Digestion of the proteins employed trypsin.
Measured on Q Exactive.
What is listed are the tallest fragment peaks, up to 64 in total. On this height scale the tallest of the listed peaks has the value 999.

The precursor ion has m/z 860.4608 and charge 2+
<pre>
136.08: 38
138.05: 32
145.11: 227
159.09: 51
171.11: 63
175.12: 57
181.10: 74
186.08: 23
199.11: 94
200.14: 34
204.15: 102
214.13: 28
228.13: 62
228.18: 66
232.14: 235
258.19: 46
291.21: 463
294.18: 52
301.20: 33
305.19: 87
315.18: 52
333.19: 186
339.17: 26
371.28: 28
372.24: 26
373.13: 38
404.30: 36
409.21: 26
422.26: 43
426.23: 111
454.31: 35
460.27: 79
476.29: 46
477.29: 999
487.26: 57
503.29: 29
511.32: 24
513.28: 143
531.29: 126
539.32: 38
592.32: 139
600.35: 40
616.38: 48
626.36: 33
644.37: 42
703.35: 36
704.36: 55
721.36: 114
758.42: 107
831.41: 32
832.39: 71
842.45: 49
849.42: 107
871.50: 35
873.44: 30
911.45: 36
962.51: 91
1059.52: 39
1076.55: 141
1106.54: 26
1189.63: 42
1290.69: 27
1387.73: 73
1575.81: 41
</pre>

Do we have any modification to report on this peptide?
Yes, as follows: an iTRAQ 4-plex tag on the N-terminus and an iTRAQ 4-plex tag on K12.

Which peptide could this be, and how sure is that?
(itraq4)-STPTINLQEDWK(itraq4) (confidence 99%)

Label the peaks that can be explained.
477.29,y2
291.21,y1
232.14,b1
145.11,cleaved tag
333.19,b2
513.28,b4-18
1076.55,y7
592.32,y3
531.29,b4
721.36,y4
426.23,internal PTIN
849.42,y5
758.42,b6
204.15,a1
199.11,internal TP
962.51,y6
305.19,a2
460.27,y2-17
181.10,internal TP-18
1387.73,y10
832.39,y5-17
171.11,internal TP-28
228.13,internal IN
315.18,b2-18
159.09,imm(W)
616.38,a5
1189.63,y8
644.37,b5
1059.52,y7-17
539.32,internal PTINL
373.13,internal QED
703.35,y4-18
871.50,b7
200.14,internal IN-28
626.36,b5-18
831.41,y5-18
503.29,a4
1290.69,y9

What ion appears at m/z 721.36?
m/z 721.36 is identified as y4, representing the last 4 residues (EDWK), charge 1+.